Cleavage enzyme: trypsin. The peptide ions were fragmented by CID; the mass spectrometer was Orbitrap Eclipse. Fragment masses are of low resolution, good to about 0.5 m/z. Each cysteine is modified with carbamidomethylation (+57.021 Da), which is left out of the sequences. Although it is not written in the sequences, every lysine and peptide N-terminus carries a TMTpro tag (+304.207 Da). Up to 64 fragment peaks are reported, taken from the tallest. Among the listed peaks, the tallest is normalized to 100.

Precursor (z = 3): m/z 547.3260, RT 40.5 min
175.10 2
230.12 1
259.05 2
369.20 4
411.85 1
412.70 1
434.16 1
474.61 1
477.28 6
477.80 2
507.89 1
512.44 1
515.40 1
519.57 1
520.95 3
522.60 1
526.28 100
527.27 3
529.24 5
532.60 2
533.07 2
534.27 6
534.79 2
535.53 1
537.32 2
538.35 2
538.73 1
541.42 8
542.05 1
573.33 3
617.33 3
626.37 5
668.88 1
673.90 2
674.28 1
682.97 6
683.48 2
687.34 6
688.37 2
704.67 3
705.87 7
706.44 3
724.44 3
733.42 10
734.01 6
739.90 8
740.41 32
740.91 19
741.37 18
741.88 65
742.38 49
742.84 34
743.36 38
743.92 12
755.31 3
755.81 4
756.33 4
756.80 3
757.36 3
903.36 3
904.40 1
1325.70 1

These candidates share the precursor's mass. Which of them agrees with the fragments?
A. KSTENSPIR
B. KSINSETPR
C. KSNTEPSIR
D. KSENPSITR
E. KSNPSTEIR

D fits best.

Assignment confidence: confident
Fragment annotation:
| m/z | ion |
|---|---|
| 369.20 | b1 2+ |
| 477.28 | b3 2+ |
| 534.27 | b4 2+ |
| 541.42 | precursor-H2O 3+ |
| 573.33 | y5 |
| 617.33 | b6-H2O 2+ |
| 626.37 | b6 2+ |
| 682.97 | b7 2+ |
| 687.34 | y6 |
| 688.37 | y6 isotope |
| 724.44 | b8-H2O 2+ |
| 733.42 | b8 2+ |
| 903.36 | y8 |
| 904.40 | y8 isotope |